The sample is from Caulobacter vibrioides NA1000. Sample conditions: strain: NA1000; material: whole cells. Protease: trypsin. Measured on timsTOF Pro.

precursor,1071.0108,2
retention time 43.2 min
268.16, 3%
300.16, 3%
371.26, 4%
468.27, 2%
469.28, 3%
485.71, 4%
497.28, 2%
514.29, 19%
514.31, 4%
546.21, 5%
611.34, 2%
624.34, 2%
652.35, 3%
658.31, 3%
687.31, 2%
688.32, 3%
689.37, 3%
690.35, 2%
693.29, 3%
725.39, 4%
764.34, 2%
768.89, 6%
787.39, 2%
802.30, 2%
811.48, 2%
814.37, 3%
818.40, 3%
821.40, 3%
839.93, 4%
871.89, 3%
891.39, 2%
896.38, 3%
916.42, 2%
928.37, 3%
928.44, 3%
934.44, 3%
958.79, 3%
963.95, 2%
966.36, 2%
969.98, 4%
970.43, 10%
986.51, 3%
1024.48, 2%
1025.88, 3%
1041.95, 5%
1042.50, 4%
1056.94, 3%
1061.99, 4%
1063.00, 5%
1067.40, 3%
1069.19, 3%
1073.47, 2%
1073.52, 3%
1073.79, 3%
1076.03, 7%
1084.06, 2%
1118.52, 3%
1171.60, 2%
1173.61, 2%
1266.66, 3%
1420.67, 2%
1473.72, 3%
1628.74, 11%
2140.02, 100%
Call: LTAIDPGGLEGFPADYSFDR
Assignment confidence: about even, 60%
Other contenders: LTALDPGGLEGFPADYSFDR - less likely, 30%
These differ only by I and L, which have the same mass.
Measured neutral mass: 2140.007 Da
Annotated peaks (best match):
268.16, 3% [b3-H2O]
300.16, 3% [unassigned]
371.26, 4% [unassigned]
468.27, 2% [unassigned]
469.28, 3% [unassigned]
485.71, 4% [unassigned]
497.28, 2% [unassigned]
514.29, 19% [b5]
514.31, 4% [unassigned]
546.21, 5% [unassigned]
611.34, 2% [b6]
624.34, 2% [unassigned]
652.35, 3% [unassigned]
658.31, 3% [unassigned]
687.31, 2% [y5]
688.32, 3% [unassigned]
689.37, 3% [unassigned]
690.35, 2% [unassigned]
693.29, 3% [unassigned]
725.39, 4% [b8]
764.34, 2% [unassigned]
768.89, 6% [unassigned]
787.39, 2% [unassigned]
802.30, 2% [unassigned]
811.48, 2% [unassigned]
814.37, 3% [y15++]
818.40, 3% [unassigned]
821.40, 3% [unassigned]
839.93, 4% [unassigned]
871.89, 3% [y16++]
891.39, 2% [unassigned]
896.38, 3% [unassigned]
916.42, 2% [unassigned]
928.37, 3% [unassigned]
928.44, 3% [y17++]
934.44, 3% [unassigned]
958.79, 3% [unassigned]
963.95, 2% [y18++]
966.36, 2% [unassigned]
969.98, 4% [unassigned]
970.43, 10% [y8]
986.51, 3% [unassigned]
1024.48, 2% [unassigned]
1025.88, 3% [unassigned]
1041.95, 5% [unassigned]
1042.50, 4% [unassigned]
1056.94, 3% [unassigned]
1061.99, 4% [unassigned]
1063.00, 5% [unassigned]
1067.40, 3% [unassigned]
1069.19, 3% [unassigned]
1073.47, 2% [unassigned]
1073.52, 3% [unassigned]
1073.79, 3% [unassigned]
1076.03, 7% [unassigned]
1084.06, 2% [unassigned]
1118.52, 3% [unassigned]
1171.60, 2% [b12]
1173.61, 2% [unassigned]
1266.66, 3% [unassigned]
1420.67, 2% [unassigned]
1473.72, 3% [unassigned]
1628.74, 11% [unassigned]
2140.02, 100% [unassigned]